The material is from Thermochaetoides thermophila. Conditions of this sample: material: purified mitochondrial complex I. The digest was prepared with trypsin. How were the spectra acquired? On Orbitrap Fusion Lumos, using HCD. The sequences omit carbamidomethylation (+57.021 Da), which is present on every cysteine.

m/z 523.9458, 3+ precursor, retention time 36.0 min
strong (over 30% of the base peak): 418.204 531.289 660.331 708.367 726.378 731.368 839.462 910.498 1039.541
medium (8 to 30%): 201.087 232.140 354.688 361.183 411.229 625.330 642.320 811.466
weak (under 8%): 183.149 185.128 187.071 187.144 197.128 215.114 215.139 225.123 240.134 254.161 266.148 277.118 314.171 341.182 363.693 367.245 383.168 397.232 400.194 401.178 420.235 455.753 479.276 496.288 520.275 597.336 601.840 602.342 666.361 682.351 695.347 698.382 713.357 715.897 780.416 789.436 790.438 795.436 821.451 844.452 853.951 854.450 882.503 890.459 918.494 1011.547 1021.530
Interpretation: RPIEETLAEIGEGR
Est. probability: 99%
Other possibilities: -
Error: -0.2 ppm
Matched intensity: 92%
Bond coverage: 11 of 13
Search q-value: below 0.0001
Measured neutral mass: 1568.816 Da
Stretches of unproven order: R1-P2, G13-R14
Fragment assignments:
* 418.204 = y4
* 531.289 = y5
* 726.378 = b6
* 1039.541 = b9
* 731.368 = y7
* 660.331 = y6
* 839.462 = b7
* 708.367 = b6-H2O
* 910.498 = b8
* 232.140 = y2
* 625.330 = b5
* 201.087 = int. AE
* 811.466 = a7
* 411.229 = b7-H2O²⁺
* 642.320 = y6-H2O
* 361.183 = y3
* 354.688 = b6-H2O²⁺
* 455.753 = b8²⁺
* 1011.547 = a9
* 844.452 = y8
* 496.288 = b4
* 363.693 = b6²⁺
* 882.503 = a8
* 266.148 = y5²⁺
* 698.382 = a6
* 185.128 = int. LA
* 197.128 = int. TL-H2O
* 420.235 = b7²⁺
* 215.139 = int. TL
* 215.114 = y2-NH3
* 520.275 = b9²⁺
* 821.451 = b7-H2O
* 187.071 = int. GE
* 1021.530 = b9-H2O
* 314.171 = int. LAE
* 367.245 = b3
* 401.178 = y4-NH3
* 713.357 = y7-H2O
* 400.194 = y4-H2O
* 254.161 = b2
* 240.134 = b4-NH3²⁺
* 597.336 = a5
* 187.144 = int. TL-CO